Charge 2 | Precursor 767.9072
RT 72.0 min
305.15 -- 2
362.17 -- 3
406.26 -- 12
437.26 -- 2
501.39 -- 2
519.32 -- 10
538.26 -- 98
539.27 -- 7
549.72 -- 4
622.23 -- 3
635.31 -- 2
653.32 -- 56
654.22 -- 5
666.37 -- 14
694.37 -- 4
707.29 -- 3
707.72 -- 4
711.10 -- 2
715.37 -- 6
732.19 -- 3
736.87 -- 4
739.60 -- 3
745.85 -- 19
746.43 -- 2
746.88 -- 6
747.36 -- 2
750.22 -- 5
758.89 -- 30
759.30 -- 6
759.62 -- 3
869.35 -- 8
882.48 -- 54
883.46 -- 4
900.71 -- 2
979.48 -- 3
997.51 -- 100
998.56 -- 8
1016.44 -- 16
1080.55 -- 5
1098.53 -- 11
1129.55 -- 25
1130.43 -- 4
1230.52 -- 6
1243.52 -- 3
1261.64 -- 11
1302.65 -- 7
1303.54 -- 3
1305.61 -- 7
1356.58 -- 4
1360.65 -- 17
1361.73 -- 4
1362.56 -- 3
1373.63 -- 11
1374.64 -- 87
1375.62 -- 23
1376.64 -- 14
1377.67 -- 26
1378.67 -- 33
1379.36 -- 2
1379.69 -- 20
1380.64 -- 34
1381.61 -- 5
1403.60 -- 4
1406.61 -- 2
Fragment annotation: y3 +YVR (437.26); y4 +T (538.26); y5 +D (653.32); y7 +TD (869.35); y8 +F (1016.44); y9 +L (1129.55); b1 +(tmtpro)-T (406.26); b2 +L (519.32); b3 +F (666.37); b5 +TD (882.48); b6 +D (997.51); b7 +T (1098.53); b8 +Y (1261.64); b9 +V (1360.65); y5-18 (635.31); y6-18 (750.22); b2-18 (501.39); b6-18 (979.48); b7-18 (1080.55); b8-18 (1243.52); parent-18(2+) (758.89); y4 iso1 (539.27); y5 iso1 (654.22); b5 iso1 (883.46); y9 iso1 (1130.43); b9 iso1 (1361.73)
Assignment: (tmtpro)-TLFTDDTYVR - firm
Elemental formula: C63[13C]7H108N14[15N]2O22
Precursor error: -0.1 ppm
Explained intensity: 57%
Bonds covered: 8 of 9
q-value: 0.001
From protein: Uncharacterized protein (KY5_0716, A0A291Q2N8)
Protein's organism: Streptomyces formicae
Neutral mass: 1533.800 Da
Order not fixed by the main ion series: T4-D5

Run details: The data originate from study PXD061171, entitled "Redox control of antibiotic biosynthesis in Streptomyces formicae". Species sampled: Streptomyces formicae. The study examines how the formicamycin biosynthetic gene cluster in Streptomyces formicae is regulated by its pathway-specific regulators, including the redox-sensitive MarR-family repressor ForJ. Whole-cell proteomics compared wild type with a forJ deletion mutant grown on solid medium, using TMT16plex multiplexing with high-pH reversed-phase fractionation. Conditions of this sample: material: whole-cell biomass; medium: SFM agar; time: 5 days growth. Protein digestion was performed with trypsin. The peptide ions were fragmented by CID; the mass spectrometer was Orbitrap Eclipse. Fragment masses are of low resolution, good to about 0.5 m/z.